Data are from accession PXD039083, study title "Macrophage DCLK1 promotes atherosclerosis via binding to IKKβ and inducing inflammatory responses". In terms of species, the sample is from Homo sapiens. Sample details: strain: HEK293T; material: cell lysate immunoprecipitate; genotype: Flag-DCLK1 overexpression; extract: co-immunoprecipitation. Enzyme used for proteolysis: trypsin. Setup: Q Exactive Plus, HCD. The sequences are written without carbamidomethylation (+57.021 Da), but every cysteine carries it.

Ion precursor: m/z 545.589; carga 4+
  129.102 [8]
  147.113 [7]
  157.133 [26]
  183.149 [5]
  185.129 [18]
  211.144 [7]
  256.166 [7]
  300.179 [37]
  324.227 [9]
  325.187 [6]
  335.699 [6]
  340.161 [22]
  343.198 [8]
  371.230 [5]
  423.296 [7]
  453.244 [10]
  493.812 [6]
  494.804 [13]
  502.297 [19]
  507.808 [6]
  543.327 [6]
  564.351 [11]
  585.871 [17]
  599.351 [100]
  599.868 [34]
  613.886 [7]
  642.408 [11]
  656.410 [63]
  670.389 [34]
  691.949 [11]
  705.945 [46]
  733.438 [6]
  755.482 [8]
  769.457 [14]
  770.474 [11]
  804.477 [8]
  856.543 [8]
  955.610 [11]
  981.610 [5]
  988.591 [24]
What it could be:
1. ALASLGKPLHPLLVVAPNQLK | 0.99
Formula: C102H175N27O25 | Calculated monoisotopic mass: 2178.3252 Da | Explained intensity: 83% | Backbone bonds with an ion: 12 of 20 | Source protein: Zinc phosphodiesterase ELAC protein 2 (ELAC2, Q9BQ52) | Species: Homo sapiens | Order taken from the database: A1-L2, L5-H10, N18-L20
Interpreted peaks: 129.102 is y1-H2O, 147.113 is y1, 157.133 is a2, 183.149 is int. PL-CO, 185.129 is b2, 211.144 is int. PL, 256.166 is b3, 300.179 is y5(2+), 324.227 is int. PLL, 325.187 is b4-H2O, 335.699 is y6(2+), 340.161 is int. PNQ, 343.198 is b4, 371.230 is y3-NH3, 423.296 is int. PLLV, 453.244 is int. PNQL, 494.804 is b10(2+), 502.297 is y4, 543.327 is b11(2+), 599.351 is y5, 599.868 is b12(2+), 656.410 is b13(2+), 670.389 is y6, 705.945 is b14(2+), 755.482 is b15(2+), 769.457 is y7, 981.610 is y9, 988.591 is b10